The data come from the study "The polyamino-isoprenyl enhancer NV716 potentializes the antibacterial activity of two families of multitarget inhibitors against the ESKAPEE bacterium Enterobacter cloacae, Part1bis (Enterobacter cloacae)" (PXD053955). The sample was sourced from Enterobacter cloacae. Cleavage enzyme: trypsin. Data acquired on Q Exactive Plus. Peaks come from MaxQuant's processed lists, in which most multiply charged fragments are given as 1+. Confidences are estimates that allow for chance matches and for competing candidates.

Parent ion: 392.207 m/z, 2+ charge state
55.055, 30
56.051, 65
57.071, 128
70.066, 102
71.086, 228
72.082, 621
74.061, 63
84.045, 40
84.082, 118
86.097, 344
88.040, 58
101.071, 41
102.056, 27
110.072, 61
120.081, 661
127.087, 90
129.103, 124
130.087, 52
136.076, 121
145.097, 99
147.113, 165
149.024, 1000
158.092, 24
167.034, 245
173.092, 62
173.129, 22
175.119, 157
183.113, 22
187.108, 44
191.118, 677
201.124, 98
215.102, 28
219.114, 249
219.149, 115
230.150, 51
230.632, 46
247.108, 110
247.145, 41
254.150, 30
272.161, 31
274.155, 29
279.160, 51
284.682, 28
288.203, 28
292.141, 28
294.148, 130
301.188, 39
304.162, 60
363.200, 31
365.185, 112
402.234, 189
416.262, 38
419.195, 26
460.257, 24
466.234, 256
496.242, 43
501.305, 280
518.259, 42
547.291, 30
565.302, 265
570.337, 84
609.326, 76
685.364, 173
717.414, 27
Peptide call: AFVTAM[Oxidation]K
Reliability: confident, 99%
Also possible: none close
Modifications: oxidation on M6
Calculated monoisotopic mass: 782.3997 Da
Bonds covered: 5 of 6
Protein match: Tryptophan synthase alpha chain (trpA, A0AA42U6T1)
Protein positions: 257-263
Species: Enterobacter cloacae
Order not fixed by the main ion series: A1-F2
Ion assignments: y1 = 147.113, y2 = 294.148, y3 = 365.185, y4 = 466.234, y5 = 565.302, b2 = 219.114, y1-H2O = 129.103, y1-NH3 = 130.087, y2-CH4SO = 230.150, y3-CH4SO = 301.188, y4-CH4SO = 402.234, y5-CH4SO = 501.305, y5-H2O = 547.291, a2 = 191.118, internal-VTA-H2O = 254.150, internal-VTA = 272.161, internal-VTAM[Oxidation] = 419.195, imm. V = 72.082, imm. T = 74.061, imm. K-NH3 = 84.082, imm. F = 120.081